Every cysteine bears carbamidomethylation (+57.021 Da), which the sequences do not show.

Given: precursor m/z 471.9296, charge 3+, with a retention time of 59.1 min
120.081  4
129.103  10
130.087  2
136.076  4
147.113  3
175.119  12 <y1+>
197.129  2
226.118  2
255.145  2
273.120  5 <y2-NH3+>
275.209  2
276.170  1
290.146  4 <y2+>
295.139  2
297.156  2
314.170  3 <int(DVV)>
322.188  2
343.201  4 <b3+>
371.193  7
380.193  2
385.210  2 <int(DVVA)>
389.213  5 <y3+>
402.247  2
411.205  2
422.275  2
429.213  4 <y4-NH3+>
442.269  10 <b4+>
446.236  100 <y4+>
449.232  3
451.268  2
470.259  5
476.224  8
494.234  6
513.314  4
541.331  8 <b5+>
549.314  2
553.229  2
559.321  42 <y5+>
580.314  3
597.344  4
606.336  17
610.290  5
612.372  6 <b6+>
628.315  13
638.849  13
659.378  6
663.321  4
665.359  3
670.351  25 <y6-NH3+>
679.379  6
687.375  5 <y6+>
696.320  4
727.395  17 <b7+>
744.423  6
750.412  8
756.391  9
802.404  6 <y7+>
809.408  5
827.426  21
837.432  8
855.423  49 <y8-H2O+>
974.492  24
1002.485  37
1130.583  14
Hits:
- VKDVVADQLGVDR - 0.99
Formula: C60H104N18O21; Precursor error: +3.3 ppm; Backbone bonds with an ion: 10 of 12; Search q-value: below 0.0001; Species: Toxoplasma gondii; Observed mass: 1412.767 Da

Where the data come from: Organisms in this study: Homo sapiens and Toxoplasma gondii RH. Protease for the digest: trypsin. Measured on Q Exactive HF.